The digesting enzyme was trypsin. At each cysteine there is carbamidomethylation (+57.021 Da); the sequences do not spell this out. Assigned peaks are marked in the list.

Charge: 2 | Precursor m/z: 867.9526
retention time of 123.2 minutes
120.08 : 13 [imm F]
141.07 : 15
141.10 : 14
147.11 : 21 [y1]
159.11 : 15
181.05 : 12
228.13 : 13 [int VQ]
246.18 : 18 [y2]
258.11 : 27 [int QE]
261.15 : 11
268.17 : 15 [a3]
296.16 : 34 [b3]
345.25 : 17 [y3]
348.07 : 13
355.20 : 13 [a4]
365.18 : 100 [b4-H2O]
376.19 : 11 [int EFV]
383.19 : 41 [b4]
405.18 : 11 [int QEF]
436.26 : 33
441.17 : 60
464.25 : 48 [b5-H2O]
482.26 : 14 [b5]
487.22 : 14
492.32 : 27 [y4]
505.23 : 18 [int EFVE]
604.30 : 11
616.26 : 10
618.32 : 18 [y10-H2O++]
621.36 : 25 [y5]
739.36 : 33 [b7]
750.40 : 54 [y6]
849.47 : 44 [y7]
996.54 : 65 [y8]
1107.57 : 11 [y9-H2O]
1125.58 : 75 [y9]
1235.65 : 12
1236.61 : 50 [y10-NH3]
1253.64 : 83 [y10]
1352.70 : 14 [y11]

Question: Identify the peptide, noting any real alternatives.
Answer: [-17.0265]-QLASVQEFVEEFVVK (confident, 99%)

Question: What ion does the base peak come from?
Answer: m/z 365.18: b4-H2O, the first 4 residues (QLAS), charge 1+ after loss of water.